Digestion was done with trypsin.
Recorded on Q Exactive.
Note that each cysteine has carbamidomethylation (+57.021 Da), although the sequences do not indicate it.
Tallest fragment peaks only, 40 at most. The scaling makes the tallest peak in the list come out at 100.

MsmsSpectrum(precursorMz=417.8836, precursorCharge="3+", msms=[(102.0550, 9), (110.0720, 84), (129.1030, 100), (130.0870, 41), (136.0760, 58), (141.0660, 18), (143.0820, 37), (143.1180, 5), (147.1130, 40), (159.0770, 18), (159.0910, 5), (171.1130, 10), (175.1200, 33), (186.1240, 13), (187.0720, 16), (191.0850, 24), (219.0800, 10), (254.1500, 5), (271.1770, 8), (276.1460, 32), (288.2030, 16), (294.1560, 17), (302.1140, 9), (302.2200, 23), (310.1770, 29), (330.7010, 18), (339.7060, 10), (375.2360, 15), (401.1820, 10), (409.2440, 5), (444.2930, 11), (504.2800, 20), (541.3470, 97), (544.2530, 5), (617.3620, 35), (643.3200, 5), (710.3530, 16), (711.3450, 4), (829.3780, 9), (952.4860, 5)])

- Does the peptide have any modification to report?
  No modification to report.

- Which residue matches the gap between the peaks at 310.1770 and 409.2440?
  A residue mass of 99.0684, that of valine (V), matches the observed gap of 99.0670.

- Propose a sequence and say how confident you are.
  LGEGGKWDVYK
Confidence: 99%
Other possibilities: none

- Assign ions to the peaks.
  102.0550 imm E, 129.1030 y1-H2O, 130.0870 y1-NH3, 136.0760 imm Y, 143.1180 a2, 147.1130 y1, 159.0910 imm W, 171.1130 b2, 310.1770 y2, 401.1820 WDV internal, 409.2440 y3, 710.3530 y5, 711.3450 b7-NH3, 952.4860 y8

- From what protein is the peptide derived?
  NADH-ubiquinone oxidoreductase 21.3 kDa subunit (20H10.080, P19968), residues 172 to 182.

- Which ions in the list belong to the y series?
  y1, y2, y3, y5 and y8.

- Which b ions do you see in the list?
  b2.

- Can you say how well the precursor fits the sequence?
  Error -0.5 ppm vs. calculated m/z 417.8838.